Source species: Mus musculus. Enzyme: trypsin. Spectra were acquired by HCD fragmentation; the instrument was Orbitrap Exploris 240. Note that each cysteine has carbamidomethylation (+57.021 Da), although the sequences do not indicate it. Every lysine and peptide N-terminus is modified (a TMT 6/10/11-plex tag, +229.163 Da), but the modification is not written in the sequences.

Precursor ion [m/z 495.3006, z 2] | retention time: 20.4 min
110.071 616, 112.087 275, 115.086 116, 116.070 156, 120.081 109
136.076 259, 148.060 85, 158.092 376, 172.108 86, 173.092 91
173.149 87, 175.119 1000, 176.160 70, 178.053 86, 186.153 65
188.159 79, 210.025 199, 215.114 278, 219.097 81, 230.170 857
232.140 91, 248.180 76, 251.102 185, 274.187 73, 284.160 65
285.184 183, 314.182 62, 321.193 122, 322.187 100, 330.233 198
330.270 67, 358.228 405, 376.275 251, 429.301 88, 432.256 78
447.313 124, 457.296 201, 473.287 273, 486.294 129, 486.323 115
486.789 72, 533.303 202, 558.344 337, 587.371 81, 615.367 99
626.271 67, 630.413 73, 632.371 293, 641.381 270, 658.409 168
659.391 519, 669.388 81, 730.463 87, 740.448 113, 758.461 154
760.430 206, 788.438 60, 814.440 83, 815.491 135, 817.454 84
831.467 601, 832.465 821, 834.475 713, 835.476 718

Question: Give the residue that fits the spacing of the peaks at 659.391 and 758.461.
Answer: They sit 99.070 apart, and that matches valine (V) (residue mass 99.068).

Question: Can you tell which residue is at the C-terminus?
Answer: That is arginine (R).

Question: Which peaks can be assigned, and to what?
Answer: 175.119 [y1] | 232.140 [y2] | 432.256 [y4] | 533.303 [y5] | 632.371 [y6] | 358.228 [b1] | 457.296 [b2] | 558.344 [b3] | 659.391 [b4] | 758.461 [b5] | 158.092 [y1-17] | 215.114 [y2-17] | 314.182 [y3-17] | 641.381 [b4-18] | 740.448 [b5-18] | 330.233 [a1] | 429.301 [a2] | 730.463 [a5] | 486.294 [parent-18^2+] | 486.789 [parent-17^2+] | 112.087 [imm. R-17] | 230.170 [intact tag]

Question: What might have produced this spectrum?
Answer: QVTTVGR
Probability: 99%

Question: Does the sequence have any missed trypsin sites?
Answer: No, none.

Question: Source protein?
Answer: Large neutral amino acids transporter small subunit 4 (Slc43a2, Q8CGA3), residues 265 to 271.

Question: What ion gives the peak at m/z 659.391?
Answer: The signal at m/z 659.391 corresponds to b4, namely the first 4 residues (QVTT), charge 1+.

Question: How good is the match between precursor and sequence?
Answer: The m/z calculates to 495.3007, so the error is -0.2 ppm.